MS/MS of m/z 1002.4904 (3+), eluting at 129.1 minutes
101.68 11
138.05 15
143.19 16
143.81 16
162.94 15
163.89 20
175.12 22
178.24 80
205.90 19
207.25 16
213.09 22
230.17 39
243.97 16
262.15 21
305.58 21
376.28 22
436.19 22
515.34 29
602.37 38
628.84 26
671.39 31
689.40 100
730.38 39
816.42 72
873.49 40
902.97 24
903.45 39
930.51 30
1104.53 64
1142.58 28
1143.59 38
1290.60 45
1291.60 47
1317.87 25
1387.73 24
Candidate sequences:
1. (tmt)-ATLSSPSGPDLMSELGEGGSSPQTEVSR (highly likely, 90%)
Modifications: a TMT 6/10/11-plex tag on the N-terminus | Elemental formula: C121[13C]4H206N33[15N]O49S | Precursor error: -0.1 ppm | Explained intensity: 62% | Bond coverage: 12 of 27 | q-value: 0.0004 | From protein: LIM domain 7 (LMO7, A0ABI7W017) | Measured neutral mass: 3004.449 Da
Interpreted peaks: 689.40 b5, 816.42 y7, 1104.53 y11, 1291.60 y13 iso1, 1290.60 y13, 873.49 b7, 230.17 whole tag, 903.45 y8, 602.37 b4, 1143.59 b10 iso1, 671.39 b5-H2O, 930.51 b8, 515.34 b3, 1142.58 b10, 213.09 int(PD), 175.12 y1, 262.15 y2

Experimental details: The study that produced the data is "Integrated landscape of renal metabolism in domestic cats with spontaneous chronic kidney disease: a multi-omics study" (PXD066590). Material from Felis catus was analysed. Sample conditions: material: kidney cortex. Proteolysis was carried out with trypsin. Instrument for these spectra: Orbitrap Fusion Lumos.